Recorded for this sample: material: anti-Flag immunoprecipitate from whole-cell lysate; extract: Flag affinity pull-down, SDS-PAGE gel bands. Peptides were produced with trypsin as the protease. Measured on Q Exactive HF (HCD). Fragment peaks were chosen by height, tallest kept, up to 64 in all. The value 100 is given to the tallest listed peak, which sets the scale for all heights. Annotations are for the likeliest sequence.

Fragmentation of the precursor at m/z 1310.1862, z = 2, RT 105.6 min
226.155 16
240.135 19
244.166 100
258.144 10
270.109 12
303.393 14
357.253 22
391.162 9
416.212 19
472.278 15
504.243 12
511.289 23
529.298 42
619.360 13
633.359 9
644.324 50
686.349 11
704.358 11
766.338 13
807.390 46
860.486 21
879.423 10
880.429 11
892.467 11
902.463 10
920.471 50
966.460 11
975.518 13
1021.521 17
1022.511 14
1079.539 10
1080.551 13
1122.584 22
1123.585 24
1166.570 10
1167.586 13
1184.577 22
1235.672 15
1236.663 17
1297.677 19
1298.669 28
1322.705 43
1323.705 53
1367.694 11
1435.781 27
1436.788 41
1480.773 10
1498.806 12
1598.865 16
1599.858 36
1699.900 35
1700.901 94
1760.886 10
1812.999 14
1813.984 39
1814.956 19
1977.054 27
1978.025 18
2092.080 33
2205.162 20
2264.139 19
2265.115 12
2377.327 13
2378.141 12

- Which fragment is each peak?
  y2 +PK 244.166, y3 +I 357.253, y4 +D 472.278, y7 +QLF 860.486, y8 +D 975.518, y9 +F 1122.584, y10 +I 1235.672, y11 +S 1322.705, y12 +L 1435.781, y13 +Y 1598.865, y14 +T 1699.900, y15 +I 1812.999, b4 416.212, b5 +L 529.298, b6 +D 644.324, b7 +Y 807.390, b8 +I 920.471, b9 +T 1021.521, b10 +Y 1184.577, b11 +L 1297.677, b15^2+ 880.429, y2-H2O 226.155, b3-H2O 270.109, b5-H2O 511.289, b8-H2O 902.463, b10-H2O 1166.570, b12-NH3 1367.694, b13-NH3 1480.773, int. EK-H2O 240.135, int. EK 258.144, int. FDQ 391.162, int. IFDQ 504.243, y9 isotope 1123.585, y11 isotope 1323.705, y12 isotope 1436.788

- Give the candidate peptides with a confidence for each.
  ASEKLDYITYLSIFDQLFDIPK - confident

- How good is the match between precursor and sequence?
  The deviation from the calculated m/z of 1310.1833 is +2.2 ppm.